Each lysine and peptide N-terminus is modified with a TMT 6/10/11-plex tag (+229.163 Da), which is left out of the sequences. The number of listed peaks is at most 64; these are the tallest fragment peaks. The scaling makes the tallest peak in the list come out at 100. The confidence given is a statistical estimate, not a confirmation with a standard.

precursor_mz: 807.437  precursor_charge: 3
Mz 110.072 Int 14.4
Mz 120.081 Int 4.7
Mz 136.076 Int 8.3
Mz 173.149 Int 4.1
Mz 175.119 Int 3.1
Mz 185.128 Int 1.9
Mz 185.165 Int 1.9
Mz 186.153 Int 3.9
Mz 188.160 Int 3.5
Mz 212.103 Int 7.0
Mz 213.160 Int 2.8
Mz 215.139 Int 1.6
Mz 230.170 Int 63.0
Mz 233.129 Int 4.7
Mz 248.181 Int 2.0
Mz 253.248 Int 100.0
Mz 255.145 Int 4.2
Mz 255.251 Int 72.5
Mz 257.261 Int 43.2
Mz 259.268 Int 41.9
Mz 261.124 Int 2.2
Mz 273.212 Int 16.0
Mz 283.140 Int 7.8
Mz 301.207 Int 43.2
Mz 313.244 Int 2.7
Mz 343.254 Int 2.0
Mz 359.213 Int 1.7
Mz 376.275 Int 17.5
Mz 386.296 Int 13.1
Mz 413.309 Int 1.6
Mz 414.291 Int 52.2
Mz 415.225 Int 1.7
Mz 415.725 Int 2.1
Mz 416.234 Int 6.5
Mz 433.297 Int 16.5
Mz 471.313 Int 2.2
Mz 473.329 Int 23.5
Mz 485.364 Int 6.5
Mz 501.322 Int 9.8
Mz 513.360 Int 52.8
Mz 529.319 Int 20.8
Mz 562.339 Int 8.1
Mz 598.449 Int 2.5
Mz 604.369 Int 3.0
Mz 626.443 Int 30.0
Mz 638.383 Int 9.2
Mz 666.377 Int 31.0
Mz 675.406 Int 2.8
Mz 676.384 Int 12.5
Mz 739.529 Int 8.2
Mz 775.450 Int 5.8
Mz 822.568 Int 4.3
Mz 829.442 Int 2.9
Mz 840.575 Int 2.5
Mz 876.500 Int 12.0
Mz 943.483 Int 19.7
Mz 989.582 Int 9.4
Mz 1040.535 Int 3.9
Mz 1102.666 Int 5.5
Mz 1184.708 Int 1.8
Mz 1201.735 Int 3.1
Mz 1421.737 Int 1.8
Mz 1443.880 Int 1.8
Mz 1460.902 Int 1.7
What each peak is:
- 376.28: y1+ +K
- 473.33: y2+ +P
- 604.37: y3+ +M
- 675.41: y4+ +A
- 359.21: b1+ +E
- 416.23: b2+ +G
- 529.32: b3+ +L
- 666.38: b4+ +H
- 829.44: b5+ +Y
- 415.23: b5++
- 943.48: b6+ +N
- 1040.54: b7+ +P
- 501.32: a3+
- 638.38: a4+
- 110.07: immonium H
- 120.08: immonium F
- 136.08: immonium Y
- 230.17: cleaved tag
Rank 1: EGLHYNPYFPGGAIAMPK
ID confidence: firm
Modified residues: only the fixed ones | Formula: C108[13C]8H172N24[15N]2O28S | Monoisotopic mass: 2419.2764 Da | Matched intensity: 28% | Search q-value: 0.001

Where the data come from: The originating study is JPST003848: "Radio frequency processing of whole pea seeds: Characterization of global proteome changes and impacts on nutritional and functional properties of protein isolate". The sample under study is from Lathyrus oleraceus subsp. oleraceus. Recorded for this sample: material: seed protein isolate. Proteins were cut into peptides with trypsin. Source instrument: Q Exactive.